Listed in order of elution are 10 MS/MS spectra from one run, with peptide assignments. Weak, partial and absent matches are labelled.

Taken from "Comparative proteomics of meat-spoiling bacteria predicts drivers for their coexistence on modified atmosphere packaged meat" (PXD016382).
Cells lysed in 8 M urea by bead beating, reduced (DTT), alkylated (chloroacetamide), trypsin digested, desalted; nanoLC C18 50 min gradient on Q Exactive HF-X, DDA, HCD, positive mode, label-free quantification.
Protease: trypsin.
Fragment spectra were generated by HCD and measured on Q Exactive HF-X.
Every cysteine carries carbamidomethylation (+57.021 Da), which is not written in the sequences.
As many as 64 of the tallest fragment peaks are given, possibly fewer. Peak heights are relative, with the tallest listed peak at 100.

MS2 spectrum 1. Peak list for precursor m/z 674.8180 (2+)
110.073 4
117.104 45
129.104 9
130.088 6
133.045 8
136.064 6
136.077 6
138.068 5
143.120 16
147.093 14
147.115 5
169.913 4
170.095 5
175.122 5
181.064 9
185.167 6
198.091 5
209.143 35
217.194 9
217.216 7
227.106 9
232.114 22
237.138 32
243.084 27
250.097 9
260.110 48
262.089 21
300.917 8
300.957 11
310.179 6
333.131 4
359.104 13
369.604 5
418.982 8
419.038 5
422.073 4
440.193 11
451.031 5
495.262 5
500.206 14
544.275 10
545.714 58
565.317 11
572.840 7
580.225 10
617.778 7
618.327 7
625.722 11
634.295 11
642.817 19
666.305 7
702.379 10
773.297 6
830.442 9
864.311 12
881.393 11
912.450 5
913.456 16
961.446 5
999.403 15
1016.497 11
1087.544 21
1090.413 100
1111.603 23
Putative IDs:
1. NM(+15.99)AGEQHYNLR | 0.90
Interpreted peaks:
- 175.122: y1
- 565.317: y4
- 702.379: y5
- 830.442: y6
- 1016.497: y8
- 1087.544: y9
- 544.275: y9^2
- 262.089: b2
- 333.131: b3
- 198.091: b2-64
- 642.817: prec-64^2
- 666.305: prec-17^2
- 110.073: H immonium
- 136.077: Y immonium

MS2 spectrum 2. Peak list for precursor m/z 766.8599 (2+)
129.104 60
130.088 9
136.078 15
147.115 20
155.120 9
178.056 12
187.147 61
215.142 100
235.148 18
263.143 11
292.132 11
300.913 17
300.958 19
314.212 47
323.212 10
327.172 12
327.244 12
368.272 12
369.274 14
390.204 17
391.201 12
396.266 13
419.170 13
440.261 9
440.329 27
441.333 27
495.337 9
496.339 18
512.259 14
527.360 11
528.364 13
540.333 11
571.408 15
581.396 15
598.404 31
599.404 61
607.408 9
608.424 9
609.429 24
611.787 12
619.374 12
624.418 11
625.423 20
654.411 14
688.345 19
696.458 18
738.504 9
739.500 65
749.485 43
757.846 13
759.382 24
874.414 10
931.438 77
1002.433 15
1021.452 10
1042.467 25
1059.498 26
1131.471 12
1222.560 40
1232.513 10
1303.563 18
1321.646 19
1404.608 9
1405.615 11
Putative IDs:
1. KTATESSSNDFSMK | 0.90
Interpreted peaks:
- 147.115: y1
- 512.259: y4
- 1002.433: y9
- 1131.471: y10
- 1232.513: y11
- 1303.563: y12
- 1404.608: y13
- 1021.452: b10
- 129.104: y1-18
- 130.088: y1-17
- 757.846: prec-18^2
- 1405.615: y13 M+1

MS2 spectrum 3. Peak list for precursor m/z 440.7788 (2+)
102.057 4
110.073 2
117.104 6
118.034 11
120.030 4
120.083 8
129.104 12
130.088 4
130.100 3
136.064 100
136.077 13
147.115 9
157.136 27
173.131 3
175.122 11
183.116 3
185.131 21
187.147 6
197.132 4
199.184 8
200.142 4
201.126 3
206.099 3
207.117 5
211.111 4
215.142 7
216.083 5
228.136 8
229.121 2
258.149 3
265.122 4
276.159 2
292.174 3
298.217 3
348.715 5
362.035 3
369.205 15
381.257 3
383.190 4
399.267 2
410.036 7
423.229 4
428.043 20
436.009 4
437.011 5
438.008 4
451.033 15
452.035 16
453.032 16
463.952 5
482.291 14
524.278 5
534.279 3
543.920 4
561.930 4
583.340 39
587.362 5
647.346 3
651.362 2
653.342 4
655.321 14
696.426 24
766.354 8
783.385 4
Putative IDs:
1. ALITIGHR | 0.98
Interpreted peaks:
- 175.122: y1
- 369.205: y3
- 482.291: y4
- 583.340: y5
- 292.174: y5^2
- 696.426: y6
- 348.715: y6^2
- 185.131: b2
- 298.217: b3
- 399.267: b4
- 381.257: b4-18
- 157.136: a2
- 110.073: H immonium
Further peaks fit a co-eluting peptide: VQMTFEK, 2+, precursor 441.73. Ions: y1 147.115, b2 228.136, y2 276.159, y3 423.229, y4 524.278, y5 655.321, y6 783.385

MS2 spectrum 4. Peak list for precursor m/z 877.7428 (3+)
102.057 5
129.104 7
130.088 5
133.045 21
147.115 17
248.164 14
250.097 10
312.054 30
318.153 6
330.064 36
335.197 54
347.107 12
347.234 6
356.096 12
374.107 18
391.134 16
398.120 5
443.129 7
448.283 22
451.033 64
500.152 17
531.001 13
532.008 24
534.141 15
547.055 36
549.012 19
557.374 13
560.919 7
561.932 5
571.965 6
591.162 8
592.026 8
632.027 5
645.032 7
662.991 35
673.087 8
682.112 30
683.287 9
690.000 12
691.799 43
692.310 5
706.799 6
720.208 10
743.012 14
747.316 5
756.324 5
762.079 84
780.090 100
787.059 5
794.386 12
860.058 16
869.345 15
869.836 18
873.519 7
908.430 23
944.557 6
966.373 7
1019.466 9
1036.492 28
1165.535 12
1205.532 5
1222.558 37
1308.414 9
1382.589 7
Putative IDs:
1. YHYDDSGQINSMEM(+15.99)ASTQPITVK | 0.65
2. YHYDDSGQINSM(+15.99)EMASTQPITVK | 0.25
Interpreted peaks under the best match:
- 147.115: y1
- 347.234: y3
- 557.374: y5
- 873.519: y8
- 944.557: y9
- 966.373: b8
- 129.104: y1-18
- 130.088: y1-17
- 102.057: E immonium

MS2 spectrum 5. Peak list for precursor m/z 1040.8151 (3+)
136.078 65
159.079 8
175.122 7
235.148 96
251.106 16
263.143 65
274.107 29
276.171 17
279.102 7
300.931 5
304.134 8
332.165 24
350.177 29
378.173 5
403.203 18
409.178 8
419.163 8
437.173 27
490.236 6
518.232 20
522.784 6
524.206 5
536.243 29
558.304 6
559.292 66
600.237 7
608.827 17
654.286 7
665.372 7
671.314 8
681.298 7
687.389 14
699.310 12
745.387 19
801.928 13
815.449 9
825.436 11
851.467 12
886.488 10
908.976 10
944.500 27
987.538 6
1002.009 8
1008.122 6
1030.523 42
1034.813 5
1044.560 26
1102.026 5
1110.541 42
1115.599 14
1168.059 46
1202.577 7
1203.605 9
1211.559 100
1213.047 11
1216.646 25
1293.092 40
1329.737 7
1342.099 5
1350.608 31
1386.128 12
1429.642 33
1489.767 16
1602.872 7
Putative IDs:
1. VYSADYSDCGDADVICITAGTAQKPGETR | 0.99
Interpreted peaks:
- 175.122: y1
- 276.171: y2
- 559.292: y5
- 687.389: y6
- 815.449: y7
- 886.488: y8
- 987.538: y9
- 1044.560: y10
- 522.784: y10^2
- 1115.599: y11
- 558.304: y11^2
- 1216.646: y12
- 608.827: y12^2
- 1329.737: y13
- 665.372: y13^2
- 1489.767: y14
- 745.387: y14^2
- 801.928: y15^2
- 851.467: y16^2
- 908.976: y17^2
- 944.500: y18^2
- 1002.009: y19^2
- 1030.523: y20^2
- 1110.541: y21^2
- 1168.059: y22^2
- 1350.608: y25^2
- 1386.128: y26^2
- 1429.642: y27^2
- 263.143: b2
- 350.177: b3
- 536.243: b5
- 699.310: b6
- 1102.026: y21-17^2
- 1342.099: y25-17^2
- 332.165: b3-18
- 403.203: b4-18
- 518.232: b5-18
- 681.298: b6-18
- 235.148: a2
- 671.314: a6
- 1034.813: prec-18^3
- 159.079: int SA
- 251.106: int YS
- 274.107: int SAD
- 279.102: int DY
- 437.173: int YSAD
- 136.078: Y immonium

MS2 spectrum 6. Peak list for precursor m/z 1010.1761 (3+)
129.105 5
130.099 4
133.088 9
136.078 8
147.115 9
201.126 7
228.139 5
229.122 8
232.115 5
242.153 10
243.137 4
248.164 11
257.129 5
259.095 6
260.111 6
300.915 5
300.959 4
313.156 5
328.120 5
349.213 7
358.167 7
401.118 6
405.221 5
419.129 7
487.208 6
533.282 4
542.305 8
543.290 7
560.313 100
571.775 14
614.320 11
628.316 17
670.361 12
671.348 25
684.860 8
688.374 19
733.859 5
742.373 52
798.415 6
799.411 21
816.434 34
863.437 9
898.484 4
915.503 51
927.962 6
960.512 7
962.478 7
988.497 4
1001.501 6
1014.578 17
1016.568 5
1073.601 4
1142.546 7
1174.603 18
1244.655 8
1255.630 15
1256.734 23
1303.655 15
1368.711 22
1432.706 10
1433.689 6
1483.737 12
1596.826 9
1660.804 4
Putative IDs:
1. AGLYQQESHQLIDIEECVVQQPNTTK | 0.99
Interpreted peaks:
- 147.115: y1
- 248.164: y2
- 349.213: y3
- 560.313: y5
- 688.374: y6
- 816.434: y7
- 915.503: y8
- 1014.578: y9
- 1174.603: y10
- 1303.655: y11
- 1660.804: y14
- 242.153: b3
- 405.221: b4
- 533.282: b5
- 1142.546: b10
- 571.775: b10^2
- 1255.630: b11
- 628.316: b11^2
- 1368.711: b12
- 684.860: b12^2
- 1483.737: b13
- 742.373: b13^2
- 1596.826: b14
- 863.437: b15^2
- 927.962: b16^2
- 129.105: y1-18
- 542.305: y5-18
- 543.290: y5-17
- 670.361: y6-18
- 671.348: y6-17
- 798.415: y7-18
- 799.411: y7-17
- 898.484: y8-17
- 733.859: b13-17^2
- 1432.706: b25-18^2
- 201.126: int ID-28
- 228.139: int VQ
- 229.122: int ID
- 232.115: int CV-28
- 243.137: int IE
- 257.129: int QQ
- 259.095: int EE
- 260.111: int CV
- 313.156: int PNT
- 358.167: int DIE
- 401.118: int EEC-18
- 419.129: int EEC
- 487.208: int DIEE
- 136.078: Y immonium

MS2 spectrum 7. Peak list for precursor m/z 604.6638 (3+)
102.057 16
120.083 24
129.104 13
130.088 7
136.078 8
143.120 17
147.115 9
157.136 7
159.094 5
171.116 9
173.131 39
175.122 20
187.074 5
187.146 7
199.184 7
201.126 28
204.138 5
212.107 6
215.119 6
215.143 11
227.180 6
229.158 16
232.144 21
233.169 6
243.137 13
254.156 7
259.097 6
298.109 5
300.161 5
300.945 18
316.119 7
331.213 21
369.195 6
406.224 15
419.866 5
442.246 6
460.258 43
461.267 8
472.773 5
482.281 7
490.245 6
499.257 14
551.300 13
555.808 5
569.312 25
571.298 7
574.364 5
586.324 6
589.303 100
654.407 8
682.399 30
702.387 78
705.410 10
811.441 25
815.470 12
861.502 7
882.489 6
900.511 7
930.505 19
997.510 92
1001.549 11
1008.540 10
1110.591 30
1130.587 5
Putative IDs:
1. RPDISIEADLLEEVGR | 0.99
Interpreted peaks:
- 175.122: y1
- 232.144: y2
- 331.213: y3
- 460.258: y4
- 589.303: y5
- 702.387: y6
- 815.470: y7
- 930.505: y8
- 1001.549: y9
- 1130.587: y10
- 369.195: b3
- 482.281: b4
- 569.312: b5
- 682.399: b6
- 811.441: b7
- 406.224: b7^2
- 882.489: b8
- 997.510: b9
- 499.257: b9^2
- 1110.591: b10
- 555.808: b10^2
- 215.119: y2-17
- 442.246: y4-18
- 571.298: y5-18
- 551.300: b5-18
- 654.407: a6
- 173.131: int IS-28
- 187.074: int AD
- 199.184: int LL-28
- 201.126: int IS
- 215.143: int IE-28
- 227.180: int LL
- 243.137: int IE
- 259.097: int EE
- 298.109: int EAD-18
- 300.161: int ADL
- 316.119: int EAD
- 102.057: E immonium

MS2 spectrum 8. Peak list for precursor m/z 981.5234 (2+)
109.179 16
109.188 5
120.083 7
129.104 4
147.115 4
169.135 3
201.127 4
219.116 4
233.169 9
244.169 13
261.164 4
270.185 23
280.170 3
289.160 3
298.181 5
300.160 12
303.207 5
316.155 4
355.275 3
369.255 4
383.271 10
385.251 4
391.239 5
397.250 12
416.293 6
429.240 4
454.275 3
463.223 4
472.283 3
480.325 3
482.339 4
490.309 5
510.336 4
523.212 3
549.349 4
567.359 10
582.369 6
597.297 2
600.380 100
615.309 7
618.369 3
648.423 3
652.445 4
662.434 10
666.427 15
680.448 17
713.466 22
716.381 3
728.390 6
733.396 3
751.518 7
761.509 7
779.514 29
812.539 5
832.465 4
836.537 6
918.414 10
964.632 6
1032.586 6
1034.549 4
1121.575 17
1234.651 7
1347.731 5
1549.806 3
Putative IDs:
1. IADISDLISSNQSNLFPK | 0.99
Interpreted peaks:
- 147.115: y1
- 244.169: y2
- 391.239: y3
- 618.369: y5
- 1034.549: y9
- 1121.575: y10
- 1234.651: y11
- 1549.806: y14
- 300.160: b3
- 615.309: b6
- 728.390: b7
- 129.104: y1-18
- 597.297: b6-18
- 120.083: F immonium

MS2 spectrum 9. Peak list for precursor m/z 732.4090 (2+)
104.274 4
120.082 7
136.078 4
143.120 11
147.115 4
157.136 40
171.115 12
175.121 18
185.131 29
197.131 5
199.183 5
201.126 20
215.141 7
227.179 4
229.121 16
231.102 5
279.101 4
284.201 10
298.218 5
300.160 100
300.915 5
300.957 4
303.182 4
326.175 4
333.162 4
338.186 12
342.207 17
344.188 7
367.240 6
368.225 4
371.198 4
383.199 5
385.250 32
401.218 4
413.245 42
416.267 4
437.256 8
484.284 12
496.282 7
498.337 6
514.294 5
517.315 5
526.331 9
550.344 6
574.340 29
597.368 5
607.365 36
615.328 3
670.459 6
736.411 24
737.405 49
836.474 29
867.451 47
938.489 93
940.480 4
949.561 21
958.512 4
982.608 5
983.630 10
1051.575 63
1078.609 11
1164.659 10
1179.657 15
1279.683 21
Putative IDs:
1. AIDILAMEGLVYR | 0.99
Interpreted peaks:
- 175.121: y1
- 338.186: y2
- 437.256: y3
- 550.344: y4
- 607.365: y5
- 736.411: y6
- 867.451: y7
- 938.489: y8
- 1051.575: y9
- 1164.659: y10
- 1279.683: y11
- 185.131: b2
- 300.160: b3
- 413.245: b4
- 526.331: b5
- 597.368: b6
- 157.136: a2
- 498.337: a5
- 199.183: int IL-28
- 201.126: int ID-28
- 227.179: int IL
- 229.121: int ID
- 298.218: int ILA
- 342.207: int IDI
- 136.078: Y immonium
Further peaks fit a co-eluting peptide: GLLTELVYGTIQR, 2+, precursor 731.93. Ions: b2 171.115, b3 284.201, y2 303.182, b4 385.250, y3 416.267, b5 514.294, y4 517.315, y5 574.340, y6 737.405, y7 836.474, y8 949.561, y9 1078.609, y10 1179.657

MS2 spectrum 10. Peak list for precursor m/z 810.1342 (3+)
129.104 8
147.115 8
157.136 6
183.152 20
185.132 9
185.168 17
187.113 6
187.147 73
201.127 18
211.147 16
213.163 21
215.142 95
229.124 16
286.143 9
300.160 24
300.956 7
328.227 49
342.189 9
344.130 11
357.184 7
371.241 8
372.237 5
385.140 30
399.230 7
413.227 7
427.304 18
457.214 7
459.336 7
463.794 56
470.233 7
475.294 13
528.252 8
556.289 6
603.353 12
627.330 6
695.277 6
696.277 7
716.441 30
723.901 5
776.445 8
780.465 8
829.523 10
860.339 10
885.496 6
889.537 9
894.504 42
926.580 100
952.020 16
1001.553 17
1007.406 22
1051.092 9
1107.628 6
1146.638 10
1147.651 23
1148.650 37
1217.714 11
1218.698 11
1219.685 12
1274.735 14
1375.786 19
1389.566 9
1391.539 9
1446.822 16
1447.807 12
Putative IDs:
1. TLIVVDPMLATGGSAILAMDALKK | 0.99
Interpreted peaks:
- 147.115: y1
- 459.336: y4
- 776.445: y7
- 889.537: y8
- 1217.714: y12
- 1274.735: y13
- 1375.786: y14
- 1446.822: y15
- 780.465: y16^2
- 894.504: y18^2
- 952.020: y19^2
- 1001.553: y20^2
- 1051.092: y21^2
- 1107.628: y22^2
- 215.142: b2
- 328.227: b3
- 427.304: b4
- 129.104: y1-18
- 885.496: y18-18^2
- 187.147: a2
- 300.160: int DAL
- 342.189: int PML
- 344.130: int DPM
- 413.227: int PMLA